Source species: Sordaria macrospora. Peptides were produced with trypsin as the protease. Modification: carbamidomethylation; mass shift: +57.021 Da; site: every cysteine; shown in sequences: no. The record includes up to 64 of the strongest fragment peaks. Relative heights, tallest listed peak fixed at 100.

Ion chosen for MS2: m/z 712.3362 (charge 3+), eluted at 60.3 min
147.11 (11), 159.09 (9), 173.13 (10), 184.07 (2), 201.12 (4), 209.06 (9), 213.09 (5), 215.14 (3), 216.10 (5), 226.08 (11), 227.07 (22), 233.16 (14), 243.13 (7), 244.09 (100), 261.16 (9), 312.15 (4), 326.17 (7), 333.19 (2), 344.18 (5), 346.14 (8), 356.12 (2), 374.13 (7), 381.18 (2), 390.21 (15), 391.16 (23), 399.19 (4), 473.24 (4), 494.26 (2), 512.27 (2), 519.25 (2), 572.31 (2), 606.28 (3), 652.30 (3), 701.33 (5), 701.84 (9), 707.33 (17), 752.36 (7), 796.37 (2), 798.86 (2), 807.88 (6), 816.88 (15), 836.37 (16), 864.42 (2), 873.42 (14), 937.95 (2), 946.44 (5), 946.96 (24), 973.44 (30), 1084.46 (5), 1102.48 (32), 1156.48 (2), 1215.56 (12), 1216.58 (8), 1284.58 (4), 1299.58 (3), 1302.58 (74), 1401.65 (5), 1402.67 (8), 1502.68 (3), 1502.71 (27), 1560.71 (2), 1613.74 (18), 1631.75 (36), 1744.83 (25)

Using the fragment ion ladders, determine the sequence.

With a charge of 3+, the precursor at m/z 712.3362 amounts to 2133.987 Da as a neutral molecule.

The y ions, taken from the C-terminus, build up from water plus a proton (19.018):
y1 147.11: +128.09 = K
y2 333.19: +186.08 = W
y3 390.21: +57.02 = G
y4 519.25: +129.04 = E
y5 606.28: +87.03 = S
y6 707.33: +101.05 = T
y7 836.37: +129.04 = E
y8 973.44: +137.07 = H
y9 1102.48: +129.04 = E
y10 1215.56: +113.08 = L/I
y11 1302.58: +87.02 = S
y12 1401.65: +99.07 = V
y13 1502.71: +101.06 = T
y14 1631.75: +129.04 = E
y15 1744.83: +113.08 = L/I
The last y ion falls 390.16 short of MH+, which corresponds to a stretch of undetermined residues

Starting from a proton (1.007), the b series reads from the N-terminus:
b2 244.09: +243.08 = possibly D + Q, or E + N, or G + W (order not shown)
b3 391.16: +147.07 = F

Putting the steps together: [243.08]FLETVSLEHETSEGWK. This is not a full sequence. L stands for leucine or isoleucine, which have the same mass.

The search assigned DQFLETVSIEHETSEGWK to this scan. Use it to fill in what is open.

Gap 243.08 -> DQ (243.086)
Peptide mass: 2133.985 Da (calculated).

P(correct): 99%
Fragment annotation: 147.11 y1+ +K, 333.19 y2+ +W, 390.21 y3+ +G, 519.25 y4+ +E, 606.28 y5+ +S, 707.33 y6+ +T, 836.37 y7+ +E, 973.44 y8+ +H, 1102.48 y9+ +E, 1215.56 y10+ +I, 1302.58 y11+ +S, 1401.65 y12+ +V, 701.33 y12++, 1502.71 y13+ +T, 1631.75 y14+ +E, 1744.83 y15+ +L, 946.44 y16++ +F, 244.09 b2+ +DQ, 391.16 b3+ +F, 1084.46 y9-H2O+, 1284.58 y11-H2O+, 1613.74 y14-H2O+, 807.88 y14-NH3++, 864.42 y15-NH3++, 937.95 y16-NH3++, 226.08 b2-H2O+, 227.07 b2-NH3+, 374.13 b3-NH3+, 216.10 a2+, 173.13 int(TV-CO), 201.12 int(TV), 215.14 int(LE-CO), 233.16 int(FL-CO), 243.13 int(LE), 261.16 int(FL), 326.17 int(LET-H2O), 344.18 int(LET), 159.09 imm W